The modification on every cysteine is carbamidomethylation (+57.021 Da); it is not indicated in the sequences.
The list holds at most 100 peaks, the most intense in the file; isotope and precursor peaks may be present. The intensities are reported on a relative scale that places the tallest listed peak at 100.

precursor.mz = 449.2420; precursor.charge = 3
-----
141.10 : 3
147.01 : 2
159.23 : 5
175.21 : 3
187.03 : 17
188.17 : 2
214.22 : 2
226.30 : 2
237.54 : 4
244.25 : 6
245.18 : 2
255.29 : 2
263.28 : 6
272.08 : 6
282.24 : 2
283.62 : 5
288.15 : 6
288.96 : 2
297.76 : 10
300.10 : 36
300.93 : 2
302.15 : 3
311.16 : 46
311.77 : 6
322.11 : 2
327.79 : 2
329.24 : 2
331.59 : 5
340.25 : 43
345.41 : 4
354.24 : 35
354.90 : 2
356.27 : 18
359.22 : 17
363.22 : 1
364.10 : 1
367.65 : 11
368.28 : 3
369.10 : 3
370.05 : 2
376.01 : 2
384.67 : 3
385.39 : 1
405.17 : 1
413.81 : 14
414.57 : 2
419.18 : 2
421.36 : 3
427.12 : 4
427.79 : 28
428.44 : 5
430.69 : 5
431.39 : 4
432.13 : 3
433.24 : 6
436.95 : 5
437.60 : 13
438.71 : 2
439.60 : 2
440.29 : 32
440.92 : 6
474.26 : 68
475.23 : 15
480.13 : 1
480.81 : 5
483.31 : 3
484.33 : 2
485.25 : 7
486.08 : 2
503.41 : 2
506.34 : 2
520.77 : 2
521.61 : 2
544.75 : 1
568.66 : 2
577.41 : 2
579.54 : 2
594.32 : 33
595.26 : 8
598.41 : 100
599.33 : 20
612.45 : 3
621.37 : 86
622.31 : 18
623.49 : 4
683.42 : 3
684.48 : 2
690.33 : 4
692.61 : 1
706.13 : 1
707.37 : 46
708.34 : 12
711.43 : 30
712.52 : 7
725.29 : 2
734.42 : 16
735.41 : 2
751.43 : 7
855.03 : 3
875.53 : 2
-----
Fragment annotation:
y(5): 621.37
y(4): 474.26
y(5)^2+: 311.16
b(6)-18^2+: 354.24
b(7)-18^2+: 427.79
y(5) M+1: 622.31
y(3) or a(3): 359.22
y(6): 734.42
y(4) M+1: 475.23
y(6)^2+: 367.65
b(5)-18^2+: 297.76
y(2): 288.15
y(1): 175.21
y(6) M+1: 735.41
Possible sequences:
  EKEPQIFDAIR (prob. 0.99)
Chemical formula: C60H96N16O19
Mass error: +0.3 ppm
Cleavages seen: 5 of 10
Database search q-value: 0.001
Species: Thermaerobacillus caldiproteolyticus
Order not fixed by the main ion series: E1-Q5, D8-A9

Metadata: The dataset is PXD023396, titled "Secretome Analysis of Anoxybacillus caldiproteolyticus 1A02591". The biological source of the sample is Thermaerobacillus caldiproteolyticus. Proteins were digested with trypsin. Fragmentation by CID; spectra measured on LTQ Orbitrap Elite. The fragment scans are low resolution (about ±0.5 m/z).